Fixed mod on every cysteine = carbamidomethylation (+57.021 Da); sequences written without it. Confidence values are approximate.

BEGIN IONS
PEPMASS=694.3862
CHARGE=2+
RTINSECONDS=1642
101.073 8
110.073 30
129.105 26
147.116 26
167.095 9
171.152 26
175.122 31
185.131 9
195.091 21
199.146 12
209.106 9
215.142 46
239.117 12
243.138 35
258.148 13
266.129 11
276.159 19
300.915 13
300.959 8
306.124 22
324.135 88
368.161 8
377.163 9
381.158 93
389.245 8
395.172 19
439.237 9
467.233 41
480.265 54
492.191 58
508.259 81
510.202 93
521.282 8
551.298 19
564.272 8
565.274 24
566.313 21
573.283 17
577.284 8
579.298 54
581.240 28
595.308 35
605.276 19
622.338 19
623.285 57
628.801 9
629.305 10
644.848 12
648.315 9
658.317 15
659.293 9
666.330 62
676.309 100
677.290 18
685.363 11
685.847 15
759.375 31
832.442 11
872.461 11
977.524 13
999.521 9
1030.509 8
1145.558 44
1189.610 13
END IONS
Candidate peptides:
1. VVNDKNETVIEK | probable, 90%
Mods: none; Error: +16.1 ppm; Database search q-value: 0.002; Protein: Gram-positive cocci surface proteins LPxTG domain-containing protein (CNY62_05655, A0A291BXI3); Protein positions: 1982-1993; Species: Brochothrix thermosphacta; Precursor neutral mass: 1386.758 Da
Identified fragments:
| m/z | ion |
|---|---|
| 147.116 | y1 +K |
| 276.159 | y2 +E |
| 389.245 | y3 +I |
| 832.442 | y7 |
| 1189.610 | y10 +NDK |
| 595.308 | y10++ |
| 644.848 | y11++ +V |
| 199.146 | b2 +VV |
| 999.521 | b9 |
| 129.105 | y1-H2O |
| 258.148 | y2-H2O |
| 171.152 | a2 |
| 685.363 | p-H2O++ |

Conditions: The sample: material: bacterial cells; medium: meat simulation medium; time: exponential growth phase. Proteolytic enzyme: trypsin. Acquisition: HCD on Q Exactive HF-X.